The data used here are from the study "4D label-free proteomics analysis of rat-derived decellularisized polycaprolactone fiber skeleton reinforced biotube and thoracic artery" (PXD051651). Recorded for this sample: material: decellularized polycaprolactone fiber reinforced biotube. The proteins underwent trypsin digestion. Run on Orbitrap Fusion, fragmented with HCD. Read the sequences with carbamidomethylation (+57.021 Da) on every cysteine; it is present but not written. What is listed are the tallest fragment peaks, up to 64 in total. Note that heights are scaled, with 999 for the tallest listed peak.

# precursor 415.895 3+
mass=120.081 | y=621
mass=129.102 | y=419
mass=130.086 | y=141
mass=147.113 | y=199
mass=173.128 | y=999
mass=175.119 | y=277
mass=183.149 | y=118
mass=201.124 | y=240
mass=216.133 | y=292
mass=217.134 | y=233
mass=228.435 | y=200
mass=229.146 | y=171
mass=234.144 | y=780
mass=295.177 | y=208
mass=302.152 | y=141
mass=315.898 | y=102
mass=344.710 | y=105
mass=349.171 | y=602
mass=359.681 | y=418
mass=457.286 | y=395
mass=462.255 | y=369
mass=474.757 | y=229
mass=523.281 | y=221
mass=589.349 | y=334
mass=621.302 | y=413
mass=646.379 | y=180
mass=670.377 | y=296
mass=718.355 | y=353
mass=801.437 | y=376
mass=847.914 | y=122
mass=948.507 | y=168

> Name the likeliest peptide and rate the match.
SLPFGWTPGKR, 0.99

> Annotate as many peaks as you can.
- a2, 173.128
- imm(F), 120.081
- y4, 457.286
- y7, 801.437
- y1, 175.119
- b2, 201.124
- y8²⁺, 474.757
- y9²⁺, 523.281
- y4²⁺, 229.146
- y8, 948.507
- int(PFG), 302.152

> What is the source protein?
Eosinophil peroxidase (Epx, D3ZSY4), residues 181 to 191.

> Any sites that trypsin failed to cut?
Uncut after K10; total 1.